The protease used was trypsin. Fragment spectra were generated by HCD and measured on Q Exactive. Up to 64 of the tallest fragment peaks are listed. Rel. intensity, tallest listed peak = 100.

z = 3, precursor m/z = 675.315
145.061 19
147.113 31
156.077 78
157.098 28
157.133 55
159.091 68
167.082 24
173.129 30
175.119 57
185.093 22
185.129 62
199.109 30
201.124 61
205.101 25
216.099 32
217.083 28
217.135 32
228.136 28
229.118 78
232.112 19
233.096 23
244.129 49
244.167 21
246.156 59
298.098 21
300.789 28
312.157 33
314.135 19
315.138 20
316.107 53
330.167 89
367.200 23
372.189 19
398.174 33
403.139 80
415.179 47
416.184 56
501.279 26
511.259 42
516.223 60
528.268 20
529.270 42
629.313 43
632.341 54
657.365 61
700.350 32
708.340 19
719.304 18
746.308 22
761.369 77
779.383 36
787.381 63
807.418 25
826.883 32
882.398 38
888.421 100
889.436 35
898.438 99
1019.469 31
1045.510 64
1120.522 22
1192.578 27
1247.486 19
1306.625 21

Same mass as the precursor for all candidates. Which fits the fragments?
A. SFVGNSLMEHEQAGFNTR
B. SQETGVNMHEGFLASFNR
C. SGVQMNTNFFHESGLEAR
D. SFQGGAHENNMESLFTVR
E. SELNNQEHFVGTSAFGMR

Best fit: C
Per candidate, the matched b and y ions number 1 for A, 3 for B, 12 for C, 1 for D and 3 for E.

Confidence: confident, 99%
Ions assigned:
b2	145.06
y1	175.12
b3	244.13
y2	246.16
b4	372.19
y6	632.34
y7	761.37
y14++	826.88
y15-NH3++	882.40
y8	898.44
y9	1045.51
y10	1192.58
y11	1306.63